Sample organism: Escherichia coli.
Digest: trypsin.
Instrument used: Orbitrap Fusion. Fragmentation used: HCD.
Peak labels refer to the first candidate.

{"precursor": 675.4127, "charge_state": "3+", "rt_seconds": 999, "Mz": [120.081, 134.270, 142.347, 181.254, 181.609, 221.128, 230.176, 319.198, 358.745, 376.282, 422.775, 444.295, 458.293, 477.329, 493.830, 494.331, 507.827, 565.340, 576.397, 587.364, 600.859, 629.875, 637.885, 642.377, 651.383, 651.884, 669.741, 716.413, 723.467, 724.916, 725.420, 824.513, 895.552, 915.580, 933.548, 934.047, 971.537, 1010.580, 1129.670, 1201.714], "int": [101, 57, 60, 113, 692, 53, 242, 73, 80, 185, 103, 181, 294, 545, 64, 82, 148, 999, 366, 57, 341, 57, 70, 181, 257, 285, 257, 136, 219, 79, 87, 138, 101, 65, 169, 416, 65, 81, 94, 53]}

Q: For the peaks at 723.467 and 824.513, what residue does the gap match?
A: gap=101.046; residue=threonine (T); residue mass=101.048

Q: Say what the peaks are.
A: [(376.282, "y1+ +K(+229.16)"), (477.329, "y2+ +T"), (576.397, "y3+ +V"), (723.467, "y4+ +F"), (824.513, "y5+ +T"), (895.552, "y6+ +A"), (1010.580, "y7+ +D"), (358.745, "b2++ +(+229.16)-K(+229.16)E"), (422.775, "b4++ +AG"), (915.580, "b5+ +A"), (458.293, "b5++"), (507.827, "b6++ +V"), (1129.670, "b7+ +D"), (565.340, "b7++"), (600.859, "b8++ +A"), (651.383, "b9++ +T"), (724.916, "b10++ +F"), (642.377, "b9-H2O++"), (716.413, "b10-NH3++"), (669.741, "p-NH3+++"), (120.081, "immonium F"), (651.884, "b9++ 13C"), (725.420, "b10++ 13C")]

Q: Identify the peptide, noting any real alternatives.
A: (+229.16)-K(+229.16)EAGAVDATFVTK(+229.16) 99%

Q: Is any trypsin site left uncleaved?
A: The enzyme failed to cut after K1, giving a count of 1.

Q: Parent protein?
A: Multiphosphoryl transfer protein (fruB, P69812), residues 176 to 188.